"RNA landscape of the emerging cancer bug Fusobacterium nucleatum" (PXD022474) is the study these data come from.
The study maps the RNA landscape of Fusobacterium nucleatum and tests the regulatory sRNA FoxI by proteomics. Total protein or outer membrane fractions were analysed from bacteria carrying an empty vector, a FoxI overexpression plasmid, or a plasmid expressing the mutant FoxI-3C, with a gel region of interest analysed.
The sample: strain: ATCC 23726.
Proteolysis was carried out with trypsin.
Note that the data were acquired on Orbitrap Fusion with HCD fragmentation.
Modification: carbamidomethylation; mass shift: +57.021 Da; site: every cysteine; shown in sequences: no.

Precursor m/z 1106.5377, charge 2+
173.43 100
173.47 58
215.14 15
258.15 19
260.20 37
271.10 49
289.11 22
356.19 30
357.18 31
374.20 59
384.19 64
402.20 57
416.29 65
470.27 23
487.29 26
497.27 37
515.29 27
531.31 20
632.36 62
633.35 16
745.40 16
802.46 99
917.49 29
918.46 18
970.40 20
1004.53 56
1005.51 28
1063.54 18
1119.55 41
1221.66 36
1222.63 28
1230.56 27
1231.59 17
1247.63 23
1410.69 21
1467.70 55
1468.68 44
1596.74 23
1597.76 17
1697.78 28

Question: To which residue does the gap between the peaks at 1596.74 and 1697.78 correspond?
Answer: The peaks are 101.04 apart, matching threonine (T) with residue mass 101.05.

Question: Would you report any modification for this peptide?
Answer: Yes. Reportable: deamidation on N14.

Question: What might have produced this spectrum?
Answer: SGSGLLTEGYQDSN(+0.98)GITDGVLK
P(correct): 99%
Other possibilities: none

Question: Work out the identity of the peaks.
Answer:
- SGL internal, 258.15
- y2, 260.20
- b4-H2O, 271.10
- b4, 289.11
- a5, 374.20
- b5-H2O, 384.19
- b5, 402.20
- y4, 416.29
- a6, 487.29
- b6-H2O, 497.27
- b6, 515.29
- y5, 531.31
- y6, 632.36
- y8, 802.46
- y9, 917.49
- y10, 1004.53
- y11, 1119.55
- y12-NH3, 1230.56
- y12, 1247.63
- y13, 1410.69
- y14, 1467.70
- y15, 1596.74
- y16, 1697.78

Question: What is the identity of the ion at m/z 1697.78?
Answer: m/z 1697.78 corresponds to y16, i.e. the last 16 residues (TEGYQDSNGITDGVLK), charge 1+.

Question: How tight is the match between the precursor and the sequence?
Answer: The theoretical value, m/z 1106.5344, yields a relative error of +3.0 ppm.

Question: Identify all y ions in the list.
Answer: y2, y4, y5, y6, y8, y9, y10, y11, y12, y13, y14, y15 and y16.

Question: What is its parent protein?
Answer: Glutamate-1-semialdehyde 2,1-aminomutase (hemL, Q8RFY7), residues 156 to 177.